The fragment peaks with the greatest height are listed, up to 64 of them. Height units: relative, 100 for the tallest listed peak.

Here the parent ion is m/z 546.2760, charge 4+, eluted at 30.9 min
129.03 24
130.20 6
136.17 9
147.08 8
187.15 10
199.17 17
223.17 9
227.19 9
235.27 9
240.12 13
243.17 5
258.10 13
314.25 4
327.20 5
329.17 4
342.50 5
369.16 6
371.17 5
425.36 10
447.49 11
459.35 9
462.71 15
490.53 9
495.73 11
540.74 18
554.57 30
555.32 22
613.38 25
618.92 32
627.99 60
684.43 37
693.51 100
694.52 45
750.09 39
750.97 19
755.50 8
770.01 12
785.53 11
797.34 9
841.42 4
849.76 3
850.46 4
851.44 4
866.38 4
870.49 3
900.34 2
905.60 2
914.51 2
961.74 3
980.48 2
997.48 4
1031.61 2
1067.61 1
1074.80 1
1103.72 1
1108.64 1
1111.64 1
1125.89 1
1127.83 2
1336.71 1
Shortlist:
1) LLEQEALMEQQDAKSPSHK - firm, 99%
PTMs: none | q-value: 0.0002 | Protein match: Formin-like protein 2 (Fmnl2, A2APV2) | Protein positions: 1001-1019 | Species: Mus musculus | Observed mass: 2181.075 Da | Residues the ladder does not order: E3-E5, E9-Q10, Q11-A13, K14-P16, S17-H18
Fragment assignments:
693.51 y12++
627.99 y11++
750.09 y13++
684.43 b6
618.92 y11-H2O++
554.57 y10-H2O++
613.38 b5
129.03 y1-H2O
199.17 a2
462.71 y12+++
785.53 y14++
490.53 y9-H2O++
227.19 b2
797.34 b7
147.08 y1
371.17 y3
342.50 y6++
997.48 y9

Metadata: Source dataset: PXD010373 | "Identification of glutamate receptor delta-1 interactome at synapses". organism=Mus musculus. Recorded for this sample: strain: Swiss; material: brain synaptic membrane fraction; time: postnatal day 15; extract: immunoprecipitation, on-bead tryptic digest. Digestion: trypsin. MS2 spectra: HCD, acquired on Orbitrap Fusion Lumos. MS2 resolution: low (0.5 m/z tolerance).